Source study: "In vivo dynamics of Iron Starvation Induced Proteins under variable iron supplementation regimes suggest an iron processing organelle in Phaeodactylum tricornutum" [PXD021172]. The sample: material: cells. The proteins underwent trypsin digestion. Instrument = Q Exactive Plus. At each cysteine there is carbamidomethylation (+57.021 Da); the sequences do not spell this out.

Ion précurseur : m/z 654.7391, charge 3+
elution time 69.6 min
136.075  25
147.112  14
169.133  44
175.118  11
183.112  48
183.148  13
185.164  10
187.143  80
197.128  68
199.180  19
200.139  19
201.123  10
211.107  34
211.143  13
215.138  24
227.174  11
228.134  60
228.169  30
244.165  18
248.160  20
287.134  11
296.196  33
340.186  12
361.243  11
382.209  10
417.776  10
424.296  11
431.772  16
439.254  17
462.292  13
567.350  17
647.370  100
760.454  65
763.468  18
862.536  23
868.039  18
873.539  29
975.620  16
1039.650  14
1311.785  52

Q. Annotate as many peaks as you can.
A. 147.112 (y1 +K), 248.160 (y2 +T), 361.243 (y3 +I), 462.292 (y4 +T), 647.370 (y6 +GQ), 760.454 (y7 +L), 873.539 (y8 +L), 1311.785 (y12), 868.039 (y16^2), 228.134 (b2 +LN), 211.107 (b2-17), 200.139 (a2), 169.133 (int. PV-28), 183.148 (int. PL-28), 187.143 (int. TI-28), 197.128 (int. PV), 199.180 (int. LL-28), 211.143 (int. PL), 215.138 (int. TI), 227.174 (int. LL), 228.169 (int. VK), 287.134 (int. GQT), 296.196 (int. PVV), 340.186 (int. PLE), 439.254 (int. PLEV)

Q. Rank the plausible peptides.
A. LNPVVKPLEVLLGQTITK
Estimated probability: 0.99

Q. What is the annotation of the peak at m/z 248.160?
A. The signal at m/z 248.160 corresponds to y2, namely the last 2 residues (TK), charge 1+.

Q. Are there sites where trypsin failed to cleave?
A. There are none.

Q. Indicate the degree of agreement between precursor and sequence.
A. The theoretical m/z is 654.7381, which gives an error of +1.5 ppm.

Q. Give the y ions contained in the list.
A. y1, y2, y3, y4, y6, y7, y8, y12 and y16.